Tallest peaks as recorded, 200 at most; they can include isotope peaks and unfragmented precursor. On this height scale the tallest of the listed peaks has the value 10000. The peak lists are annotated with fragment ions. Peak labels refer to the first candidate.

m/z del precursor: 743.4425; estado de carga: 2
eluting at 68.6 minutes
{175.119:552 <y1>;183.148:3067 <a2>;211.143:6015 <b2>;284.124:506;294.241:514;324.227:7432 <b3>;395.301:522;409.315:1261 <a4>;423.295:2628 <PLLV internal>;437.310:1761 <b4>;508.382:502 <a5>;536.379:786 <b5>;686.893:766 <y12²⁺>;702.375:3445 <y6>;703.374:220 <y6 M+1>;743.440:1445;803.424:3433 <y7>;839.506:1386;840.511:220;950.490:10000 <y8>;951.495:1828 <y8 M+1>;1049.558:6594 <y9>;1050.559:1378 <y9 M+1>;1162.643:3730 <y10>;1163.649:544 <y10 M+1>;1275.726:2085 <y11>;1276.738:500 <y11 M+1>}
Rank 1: IPLLVFTPEVTTR
Match confidence: 90%
Molecular formula: C70H116N16O19 | Precursor neutral mass: 1484.870 Da

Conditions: Ancient dental calculus from individuals of the western Eurasian steppe, from the Eneolithic to the Late Bronze Age, was analysed by shotgun palaeoproteomics. The aim was to detect dietary milk proteins and their animal source, and to test whether dairying began at the start of the Early Bronze Age. Each run is one individual's calculus extract. Recorded for this sample: organism: Homo sapiens; material: dental calculus (ancient). The enzyme used for digestion was trypsin. Data acquired on Q Exactive HF.